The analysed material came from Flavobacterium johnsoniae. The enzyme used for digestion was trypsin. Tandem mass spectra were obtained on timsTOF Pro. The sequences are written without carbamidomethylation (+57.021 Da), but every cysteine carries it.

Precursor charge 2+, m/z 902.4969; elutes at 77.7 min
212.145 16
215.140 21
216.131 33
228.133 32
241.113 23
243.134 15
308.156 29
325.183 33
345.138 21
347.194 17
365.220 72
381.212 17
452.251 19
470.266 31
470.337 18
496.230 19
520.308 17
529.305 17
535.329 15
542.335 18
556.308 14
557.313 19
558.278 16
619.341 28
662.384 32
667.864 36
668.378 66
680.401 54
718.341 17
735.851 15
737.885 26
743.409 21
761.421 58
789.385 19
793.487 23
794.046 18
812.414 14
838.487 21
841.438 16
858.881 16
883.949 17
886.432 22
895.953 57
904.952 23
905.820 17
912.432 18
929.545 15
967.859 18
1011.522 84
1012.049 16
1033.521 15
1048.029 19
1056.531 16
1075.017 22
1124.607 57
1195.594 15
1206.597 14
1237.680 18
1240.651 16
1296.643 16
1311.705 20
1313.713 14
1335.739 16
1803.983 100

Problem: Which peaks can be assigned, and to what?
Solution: y3 +AFK 365.220 | y5 +AV 535.329 | y7 +PE 761.421 | y9 +SY 1011.522 | y10 +I 1124.607 | y11 +I 1237.680 | y11^2 619.341 | y12^2 +P 667.864 | b2 +EI 243.134 | b4 +IN 470.266 | b6 +PI 680.401 | b7 +I 793.487 | y7-H2O 743.409 | b4-H2O 452.251 | b6-H2O 662.384 | a2 215.140

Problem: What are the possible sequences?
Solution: EIINPIISYPEAVAFK (prob. 0.99)

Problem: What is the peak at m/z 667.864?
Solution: The ion at m/z 667.864 is y12^2, corresponding to the last 12 residues (PIISYPEAVAFK), charge 2+.

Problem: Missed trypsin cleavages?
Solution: Zero missed sites.